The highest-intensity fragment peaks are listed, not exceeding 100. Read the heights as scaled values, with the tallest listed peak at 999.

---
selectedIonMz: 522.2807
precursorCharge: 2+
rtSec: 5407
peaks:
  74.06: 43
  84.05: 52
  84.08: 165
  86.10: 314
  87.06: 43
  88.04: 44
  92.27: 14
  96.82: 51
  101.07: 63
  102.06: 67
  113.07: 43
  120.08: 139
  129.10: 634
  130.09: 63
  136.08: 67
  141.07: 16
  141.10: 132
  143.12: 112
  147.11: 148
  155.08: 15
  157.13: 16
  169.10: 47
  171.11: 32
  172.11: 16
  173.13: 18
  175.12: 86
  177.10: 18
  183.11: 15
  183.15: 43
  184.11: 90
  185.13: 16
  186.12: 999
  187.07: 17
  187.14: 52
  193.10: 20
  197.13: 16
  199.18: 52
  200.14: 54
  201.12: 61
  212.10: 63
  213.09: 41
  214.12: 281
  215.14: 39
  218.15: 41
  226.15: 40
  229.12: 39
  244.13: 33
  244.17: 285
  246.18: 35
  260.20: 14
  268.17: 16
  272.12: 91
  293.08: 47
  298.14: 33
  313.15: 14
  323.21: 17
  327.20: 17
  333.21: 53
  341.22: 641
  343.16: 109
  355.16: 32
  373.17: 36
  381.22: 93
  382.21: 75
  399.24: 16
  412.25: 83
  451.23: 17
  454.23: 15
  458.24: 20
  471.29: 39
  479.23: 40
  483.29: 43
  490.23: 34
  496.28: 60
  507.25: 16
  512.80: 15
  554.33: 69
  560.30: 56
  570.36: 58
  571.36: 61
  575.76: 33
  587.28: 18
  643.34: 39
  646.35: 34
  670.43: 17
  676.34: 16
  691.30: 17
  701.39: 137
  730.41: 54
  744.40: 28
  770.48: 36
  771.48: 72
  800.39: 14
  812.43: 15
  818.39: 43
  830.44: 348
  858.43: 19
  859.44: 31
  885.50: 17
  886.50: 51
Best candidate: [Carbamidomethyl]-GVEFAAAPPK
P(correct): 70%
Explained peaks: a2 = 186.12, y3 = 341.22, y1-H2O = 129.10, y8 = 830.44, y2 = 244.17, b2 = 214.12, Imm-K-NH3 = 84.08, y1 = 147.11, Imm-F = 120.08, y7 = 701.39, AP-CO internal = 141.10, b3 = 343.16, y4 = 412.25, y6 = 554.33, Imm-E = 102.06, y1-NH3 = 130.09, VE-CO internal = 201.12, Imm-E-H2O = 84.05, AP internal = 169.10, y5 = 483.29, a1 = 87.06, y2-H2O = 226.15, VE internal = 229.12, b4 = 490.23, y3-H2O = 323.21, y8-H2O = 812.43, b8 = 800.39

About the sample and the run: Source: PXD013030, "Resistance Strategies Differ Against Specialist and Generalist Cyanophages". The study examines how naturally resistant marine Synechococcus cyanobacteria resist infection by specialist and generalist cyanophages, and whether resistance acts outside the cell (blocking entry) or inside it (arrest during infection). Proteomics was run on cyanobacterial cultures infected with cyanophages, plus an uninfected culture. Recorded for this sample: organism: Synechococcus; treatment: uninfected. The proteins underwent trypsin digestion. Precursors were fragmented using HCD; instrument: Q Exactive.